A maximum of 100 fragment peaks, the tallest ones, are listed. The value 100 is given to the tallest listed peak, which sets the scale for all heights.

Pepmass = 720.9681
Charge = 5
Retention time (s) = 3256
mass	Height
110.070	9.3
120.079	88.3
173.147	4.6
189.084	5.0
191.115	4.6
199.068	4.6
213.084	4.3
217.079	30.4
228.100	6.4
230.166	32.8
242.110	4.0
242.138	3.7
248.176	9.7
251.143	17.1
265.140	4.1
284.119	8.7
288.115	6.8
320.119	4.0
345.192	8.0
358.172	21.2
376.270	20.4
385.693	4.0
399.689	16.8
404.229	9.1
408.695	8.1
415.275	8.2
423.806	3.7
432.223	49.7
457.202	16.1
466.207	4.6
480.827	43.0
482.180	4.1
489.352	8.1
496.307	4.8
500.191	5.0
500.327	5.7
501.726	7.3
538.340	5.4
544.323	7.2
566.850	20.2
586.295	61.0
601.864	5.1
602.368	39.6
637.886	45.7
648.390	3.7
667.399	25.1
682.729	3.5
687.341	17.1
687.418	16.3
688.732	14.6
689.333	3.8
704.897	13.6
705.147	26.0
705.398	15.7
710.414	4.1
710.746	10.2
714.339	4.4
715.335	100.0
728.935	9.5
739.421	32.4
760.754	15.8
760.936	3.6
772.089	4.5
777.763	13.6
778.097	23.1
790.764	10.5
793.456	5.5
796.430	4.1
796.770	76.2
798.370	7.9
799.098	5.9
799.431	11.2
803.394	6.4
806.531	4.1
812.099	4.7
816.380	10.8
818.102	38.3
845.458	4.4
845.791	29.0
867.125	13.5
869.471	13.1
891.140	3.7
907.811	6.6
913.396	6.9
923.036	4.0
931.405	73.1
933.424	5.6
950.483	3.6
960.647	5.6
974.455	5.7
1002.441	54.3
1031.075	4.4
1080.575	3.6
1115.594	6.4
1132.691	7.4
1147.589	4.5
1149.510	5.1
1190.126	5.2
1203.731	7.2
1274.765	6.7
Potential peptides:
1. (tmt)-DSPGETDAFGNSEGK(tmt)EM(ox)VAAGDNK(tmt)IK(tmt) picked at isotope +1 (55%)
2. (tmt)-DSPGETDAFGN(deam)SEGK(tmt)EM(ox)VAAGDNK(tmt)IK(tmt) (30%)
From protein: Glutaminase kidney isoform, mitochondrial (Gls, D3Z7P3); Position in protein: 112-137; Protein's organism: Mus musculus; Precursor neutral mass: 3599.804 Da (M+1 peak)
Peak annotations (first sequence): 120.079 [imm F], 189.084 [internal TD-CO], 199.068 [internal TD-H2O], 217.079 [internal TD], 230.166 [cleaved tag], 242.110 [internal SPG], 284.119 [internal PGE], 288.115 [internal GET], 345.192 [b1], 376.270 [y1], 404.229 [a2], 423.806 [y3(2+)], 432.223 [b2], 480.827 [y4(2+)], 489.352 [y2], 500.191 [internal PGETD], 538.340 [y5(2+)], 544.323 [internal EGK(tmt)], 566.850 [y6(2+)], 586.295 [b4], 602.368 [y7(2+)], 637.886 [y8(2+)], 687.341 [a5], 687.418 [y9(2+)], 688.732 [y13(3+)], 715.335 [b5], 728.935 [y10-CH4SO(2+)], 760.754 [y15(3+)], 760.936 [y10(2+)], 798.370 [b6-H2O], 816.380 [b6], 913.396 [b7-H2O], 931.405 [b7], 960.647 [y4], 1002.441 [b8], 1132.691 [y6], 1149.510 [b9], 1203.731 [y7], 1274.765 [y8]

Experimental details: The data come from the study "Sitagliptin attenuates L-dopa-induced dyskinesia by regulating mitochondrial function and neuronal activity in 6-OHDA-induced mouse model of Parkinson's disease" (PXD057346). Sampled organism(s): Mus musculus. Proteins were proteolysed with trypsin. Precursors were fragmented using HCD; instrument: Orbitrap Exploris 240.